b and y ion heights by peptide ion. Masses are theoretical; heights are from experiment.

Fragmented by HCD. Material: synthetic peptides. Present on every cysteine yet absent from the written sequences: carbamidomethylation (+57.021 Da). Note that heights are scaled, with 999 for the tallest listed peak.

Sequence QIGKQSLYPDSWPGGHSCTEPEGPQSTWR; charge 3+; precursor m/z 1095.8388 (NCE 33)
-----
{175.12, 147} (y1);
{242.15, 87} (b2);
{299.17, 49} (b3);
{361.20, 52} (y2);
{427.27, 82} (b4);
{462.25, 55} (y3);
{529.26, 30} (y9++);
{549.28, 60} (y4);
{555.32, 34} (b5);
{755.44, 36} (b7);
{774.39, 120} (y6);
{831.41, 434} (y7);
{836.36, 91} (y14++);
{864.87, 38} (y15++);
{893.38, 47} (y16++);
{918.50, 66} (b8);
{941.91, 955} (y17++);
{960.45, 72} (y8);
{1034.95, 80} (y18++);
{1057.51, 999} (y9);
{1078.47, 215} (y19++);
{1184.51, 443} (y21++);
{1186.55, 110} (y10);
{1266.04, 165} (y22++);
{1287.60, 107} (y11);
{1366.10, 92} (y24++);
{1403.70, 37} (b12);
{1430.12, 46} (y25++);
{1447.63, 140} (y12);
{1522.68, 41} (y27++);
{1534.66, 232} (y13);
{1671.72, 38} (y14);
{1785.76, 52} (y16);
{1882.81, 132} (y17)
-----

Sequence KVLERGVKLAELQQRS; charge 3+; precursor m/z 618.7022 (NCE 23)
-----
{106.05, 19} (y1);
{228.17, 154} (b2);
{262.15, 35} (y2);
{390.21, 172} (y3);
{391.75, 53} (b7++);
{455.80, 679} (b8++);
{470.30, 68} (b4);
{472.76, 148} (y8++);
{512.34, 931} (b9++);
{518.27, 469} (y4);
{536.81, 127} (y9++);
{547.86, 921} (b10++);
{612.38, 790} (b11++);
{631.35, 555} (y5);
{668.92, 677} (b12++);
{683.42, 80} (b6);
{692.90, 195} (y12++);
{732.95, 141} (b13++);
{757.43, 107} (y13++);
{760.39, 469} (y6);
{782.49, 126} (b7);
{813.97, 999} (y14++);
{831.43, 623} (y7);
{863.50, 882} (y15++);
{910.58, 153} (b8);
{944.52, 325} (y8)
-----

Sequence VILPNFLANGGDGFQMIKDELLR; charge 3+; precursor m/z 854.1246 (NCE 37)
-----
{175.12, 301} (y1);
{213.16, 999} (b2);
{288.20, 62} (y2);
{326.24, 60} (b3);
{387.23, 30} (y6++);
{401.29, 155} (y3);
{443.77, 27} (y7++);
{509.29, 26} (y8++);
{530.33, 484} (y4);
{573.32, 28} (y9++);
{645.36, 360} (y5);
{646.86, 30} (y10++);
{675.37, 175} (y11++);
{684.41, 32} (b6);
{732.88, 43} (y12++);
{761.39, 39} (y13++);
{773.45, 598} (y6);
{789.90, 202} (y14++);
{846.92, 177} (y15++);
{882.44, 282} (y16++);
{886.54, 359} (y7);
{938.98, 81} (y17++);
{1012.52, 67} (y18++);
{1017.58, 375} (y8);
{1069.54, 45} (y19++);
{1118.06, 67} (y20++);
{1145.63, 192} (y9);
{1292.70, 66} (y10);
{1349.72, 255} (y11);
{1464.75, 88} (y12);
{1521.77, 72} (y13);
{1578.79, 143} (y14);
{1692.84, 110} (y15);
{1763.87, 100} (y16)
-----

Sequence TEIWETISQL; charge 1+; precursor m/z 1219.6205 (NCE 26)
-----
{344.18, 372} (b3);
{530.26, 421} (b4);
{659.30, 519} (b5);
{690.37, 257} (y6);
{760.35, 999} (b6);
{873.44, 489} (b7);
{876.45, 285} (y7);
{960.47, 222} (b8)
-----

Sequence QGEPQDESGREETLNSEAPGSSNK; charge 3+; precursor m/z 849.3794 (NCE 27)
-----
{147.11, 25} (y1);
{186.09, 145} (b2);
{261.16, 47} (y2);
{295.15, 44} (y6++);
{315.13, 456} (b3);
{348.19, 51} (y3);
{412.18, 36} (b4);
{435.22, 25} (y4);
{589.29, 631} (y6);
{655.27, 15} (b6);
{660.33, 194} (y7);
{722.30, 53} (b13++);
{789.37, 81} (y8);
{876.41, 164} (y9);
{881.91, 130} (y17++);
{946.44, 173} (y18++);
{979.42, 37} (b18++);
{990.45, 239} (y10);
{1003.95, 206} (y19++);
{1067.98, 46} (y20++);
{1099.98, 25} (b21++);
{1103.53, 44} (y11);
{1116.50, 999} (y21++);
{1181.03, 44} (y22++);
{1200.51, 24} (b23++);
{1204.58, 46} (y12);
{1209.54, 69} (y23++)
-----

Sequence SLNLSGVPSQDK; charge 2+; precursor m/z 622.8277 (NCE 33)
-----
{147.11, 51} (y1);
{201.12, 229} (b2);
{262.14, 46} (y2);
{315.17, 318} (b3);
{390.20, 48} (y3);
{428.25, 45} (b4);
{477.23, 63} (y4);
{515.28, 15} (b5);
{572.30, 13} (b6);
{574.28, 999} (y5);
{671.37, 16} (b7);
{673.35, 51} (y6);
{730.37, 201} (y7);
{817.41, 436} (y8);
{855.46, 4} (b9);
{930.49, 98} (y9);
{1044.53, 87} (y10)
-----

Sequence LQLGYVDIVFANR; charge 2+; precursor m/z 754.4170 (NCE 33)
-----
{175.12, 492} (y1);
{242.15, 840} (b2);
{412.26, 127} (b4);
{507.27, 264} (y4);
{606.34, 358} (y5);
{719.42, 567} (y6);
{834.45, 515} (y7);
{933.52, 463} (y8);
{1096.58, 279} (y9);
{1153.60, 671} (y10);
{1266.68, 999} (y11)
-----

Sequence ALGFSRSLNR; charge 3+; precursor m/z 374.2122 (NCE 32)
-----
{175.12, 96} (y1);
{185.13, 55} (b2);
{242.15, 2} (b3);
{289.16, 16} (y2);
{323.19, 8} (y5++);
{366.71, 39} (y6++);
{402.25, 16} (y3);
{440.24, 56} (y7++);
{468.75, 999} (y8++);
{489.28, 85} (y4);
{525.30, 127} (y9++)
-----

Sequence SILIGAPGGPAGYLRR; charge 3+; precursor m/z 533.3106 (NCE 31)
-----
{175.12, 36} (y1);
{201.12, 330} (b2);
{314.21, 179} (b3);
{416.74, 7} (y7++);
{427.29, 5} (b4);
{445.25, 13} (y8++);
{473.76, 6} (y9++);
{522.29, 381} (y10++);
{557.81, 95} (y11++);
{586.32, 999} (y12++);
{642.86, 573} (y13++);
{664.39, 4} (y5);
{699.40, 553} (y14++);
{946.52, 5} (y9);
{1043.57, 21} (y10);
{1154.62, 5} (b13)
-----

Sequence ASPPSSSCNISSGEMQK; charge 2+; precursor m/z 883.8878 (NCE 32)
-----
{147.11, 36} (y1);
{159.08, 6} (b2);
{256.13, 2} (b3);
{275.17, 31} (y2);
{353.18, 6} (b4);
{406.21, 42} (y3);
{527.25, 4} (b6);
{535.25, 6} (y4);
{592.28, 29} (y5);
{679.31, 42} (y6);
{707.80, 5} (y13++);
{756.33, 115} (y14++);
{766.34, 106} (y7);
{804.85, 999} (y15++);
{848.37, 6} (y16++);
{879.42, 23} (y8);
{888.35, 2} (b9);
{993.47, 19} (y9);
{1001.44, 3} (b10);
{1088.47, 3} (b11);
{1153.50, 24} (y10);
{1175.50, 10} (b12);
{1240.53, 32} (y11);
{1327.56, 29} (y12);
{1414.59, 42} (y13);
{1511.65, 91} (y14);
{1608.70, 7} (y15)
-----

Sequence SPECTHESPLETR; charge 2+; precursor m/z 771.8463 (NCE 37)
-----
{175.12, 299} (y1);
{185.09, 404} (b2);
{276.17, 878} (y2);
{314.13, 303} (b3);
{405.21, 99} (y3);
{421.16, 16} (b7++);
{474.17, 83} (b4);
{484.74, 202} (y8++);
{518.29, 25} (y4);
{535.27, 48} (y9++);
{575.21, 45} (b5);
{615.35, 468} (y5);
{679.80, 66} (y11++);
{684.79, 21} (b12++);
{702.38, 999} (y6);
{712.27, 82} (b6);
{728.33, 199} (y12++);
{831.42, 825} (y7);
{841.31, 134} (b7);
{928.35, 80} (b8);
{968.48, 773} (y8);
{1069.53, 444} (y9);
{1138.48, 35} (b10);
{1229.56, 299} (y10);
{1267.53, 40} (b11);
{1358.60, 197} (y11)
-----